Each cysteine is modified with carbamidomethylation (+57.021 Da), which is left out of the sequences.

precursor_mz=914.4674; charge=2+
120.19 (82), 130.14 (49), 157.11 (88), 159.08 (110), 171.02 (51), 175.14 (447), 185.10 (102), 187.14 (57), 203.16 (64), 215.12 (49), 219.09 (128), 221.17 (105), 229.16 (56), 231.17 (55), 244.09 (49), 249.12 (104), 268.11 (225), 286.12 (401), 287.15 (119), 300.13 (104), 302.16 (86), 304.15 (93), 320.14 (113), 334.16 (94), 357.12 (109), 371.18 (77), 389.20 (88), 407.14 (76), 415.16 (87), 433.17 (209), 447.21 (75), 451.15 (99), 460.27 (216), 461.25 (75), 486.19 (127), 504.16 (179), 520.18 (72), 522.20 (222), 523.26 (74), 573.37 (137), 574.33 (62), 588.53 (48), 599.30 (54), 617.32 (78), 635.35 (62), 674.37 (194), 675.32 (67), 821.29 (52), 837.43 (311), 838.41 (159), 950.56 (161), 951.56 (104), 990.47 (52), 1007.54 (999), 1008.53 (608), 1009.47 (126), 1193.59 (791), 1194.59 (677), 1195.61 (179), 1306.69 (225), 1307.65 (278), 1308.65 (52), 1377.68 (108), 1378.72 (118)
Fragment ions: 175.14 = y1 +R; 460.27 = y4 +GLD; 573.37 = y5 +L; 674.37 = y6 +T; 837.43 = y7 +Y; 950.56 = y8 +L; 1007.54 = y9 +G; 1193.59 = y10 +W; 1306.69 = y11 +L; 1377.68 = y12 +A; 203.16 = b2 +DS; 304.15 = b3 +T; 451.15 = b4 +F; 522.20 = b5 +A; 635.35 = b6 +L; 821.29 = b7 +W; 157.11 = y1-H2O; 990.47 = y9-NH3; 185.10 = b2-H2O; 286.12 = b3-H2O; 433.17 = b4-H2O; 504.16 = b5-H2O; 617.32 = b6-H2O; 120.19 = immonium F; 159.08 = immonium W; 461.25 = y4 M+1; 523.26 = b5 M+1; 574.33 = y5 M+1; 675.32 = y6 M+1; 838.41 = y7 M+1; 951.56 = y8 M+1; 1008.53 = y9 M+1; 1194.59 = y10 M+1
Potential peptides:
1. DSTFALWGLYTLGLDR (0.99)
Molecular formula: C85H126N20O25 | Calculated monoisotopic mass: 1826.9203 Da | Error: -0.0 ppm | Source protein: Trehalase (MSMEG_4535, A0R0W9) | Position in protein: 328-343 | Measured neutral mass: 1826.920 Da

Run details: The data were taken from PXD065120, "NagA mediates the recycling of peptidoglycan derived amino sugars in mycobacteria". Sample source (organism): Mycolicibacterium smegmatis. Recorded for this sample: material: whole cells; medium: Middlebrook 7H9; time: mid-exponential phase (OD600 0.8); genotype: nagA deletion mutant. Digestion: trypsin. MS/MS acquired on Orbitrap Fusion. Fragment masses are of low resolution, good to about 0.5 m/z.